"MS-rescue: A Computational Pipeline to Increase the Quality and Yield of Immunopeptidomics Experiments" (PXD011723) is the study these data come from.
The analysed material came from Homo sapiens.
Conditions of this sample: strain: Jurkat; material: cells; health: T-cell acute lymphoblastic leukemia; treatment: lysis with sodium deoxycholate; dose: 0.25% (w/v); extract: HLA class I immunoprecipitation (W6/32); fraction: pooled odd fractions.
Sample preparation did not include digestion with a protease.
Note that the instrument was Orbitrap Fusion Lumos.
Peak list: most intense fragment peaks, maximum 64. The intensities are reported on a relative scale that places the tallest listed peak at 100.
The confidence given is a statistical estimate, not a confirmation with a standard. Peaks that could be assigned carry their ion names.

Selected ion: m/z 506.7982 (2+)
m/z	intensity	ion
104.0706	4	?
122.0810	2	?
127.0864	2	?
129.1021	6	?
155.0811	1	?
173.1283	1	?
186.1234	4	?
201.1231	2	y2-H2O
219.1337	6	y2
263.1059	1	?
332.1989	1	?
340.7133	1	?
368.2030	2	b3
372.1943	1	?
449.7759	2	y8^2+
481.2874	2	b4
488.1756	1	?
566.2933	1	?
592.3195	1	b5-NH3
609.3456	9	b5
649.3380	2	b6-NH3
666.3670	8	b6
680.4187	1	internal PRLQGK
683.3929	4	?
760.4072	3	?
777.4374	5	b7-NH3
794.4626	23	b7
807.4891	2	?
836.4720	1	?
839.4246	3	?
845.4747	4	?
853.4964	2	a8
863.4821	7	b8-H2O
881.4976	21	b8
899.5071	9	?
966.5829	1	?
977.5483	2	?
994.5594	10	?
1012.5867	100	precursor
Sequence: NPRLQGKSL
P(correct): 99%
Other contenders: n/a
Elemental formula: C43H77N15O13; Precursor error: -0.7 ppm; Explained intensity: 74%; Cleavages seen: 7 of 8; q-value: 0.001; Species: Homo sapiens; Neutral mass: 1011.582 Da